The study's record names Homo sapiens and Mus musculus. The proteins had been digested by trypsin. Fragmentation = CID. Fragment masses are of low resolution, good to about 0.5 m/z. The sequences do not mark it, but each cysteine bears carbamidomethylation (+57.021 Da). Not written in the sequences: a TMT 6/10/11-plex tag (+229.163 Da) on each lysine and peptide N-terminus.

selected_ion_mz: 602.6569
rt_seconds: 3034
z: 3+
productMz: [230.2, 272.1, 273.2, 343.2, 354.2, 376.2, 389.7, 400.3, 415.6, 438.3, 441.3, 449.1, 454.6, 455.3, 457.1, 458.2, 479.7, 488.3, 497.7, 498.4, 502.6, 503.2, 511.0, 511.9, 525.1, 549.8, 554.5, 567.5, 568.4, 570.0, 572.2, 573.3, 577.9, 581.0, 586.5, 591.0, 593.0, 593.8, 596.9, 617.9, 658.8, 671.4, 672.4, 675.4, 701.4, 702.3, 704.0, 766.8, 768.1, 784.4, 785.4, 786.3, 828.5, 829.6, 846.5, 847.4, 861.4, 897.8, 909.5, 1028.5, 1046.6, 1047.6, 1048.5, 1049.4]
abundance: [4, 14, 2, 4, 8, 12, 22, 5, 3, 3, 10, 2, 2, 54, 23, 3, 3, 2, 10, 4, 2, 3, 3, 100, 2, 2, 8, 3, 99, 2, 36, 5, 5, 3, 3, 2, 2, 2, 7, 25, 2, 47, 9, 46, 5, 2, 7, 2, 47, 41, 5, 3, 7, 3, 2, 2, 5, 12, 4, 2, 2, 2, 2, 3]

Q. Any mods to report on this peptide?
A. No, there is none to report.

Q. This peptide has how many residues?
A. It contains 15 residues.

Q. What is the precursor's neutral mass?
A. Neutral mass: 1804.949 Da; formula: (m/z − 1.00728) × 3.

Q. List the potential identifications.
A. {"AHGPDAMILVDGQPR": 0.99}

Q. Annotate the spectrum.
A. {"b8^2": 511.9, "b9^2": 568.4, "b7^2": 455.3, "y6": 671.4, "b13^2": 768.1, "b11^2": 675.4, "y7": 784.4, "y5": 572.2, "b10^2": 617.9, "y4": 457.1, "b6^2": 389.7, "y2": 272.1, "y8": 897.8, "y6 M+1": 672.4, "b5^2": 354.2, "b12^2": 704.0, "y3": 400.3, "y5 M+1": 573.3, "y7 M+1": 785.4, "b7": 909.5, "y4 M+1": 458.2, "b2": 438.3, "y9": 1028.5}

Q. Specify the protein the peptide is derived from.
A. NT-3 growth factor receptor (NTRK3, Q16288, Homo sapiens), residues 631 to 645; the same sequence is also encoded elsewhere (other genes: 1).

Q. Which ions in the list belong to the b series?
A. b2, b5, b6, b7, b8, b9, b10, b11, b12 and b13.

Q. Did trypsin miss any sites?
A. No missed cleavages.

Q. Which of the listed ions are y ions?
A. y2, y3, y4, y5, y6, y7, y8 and y9.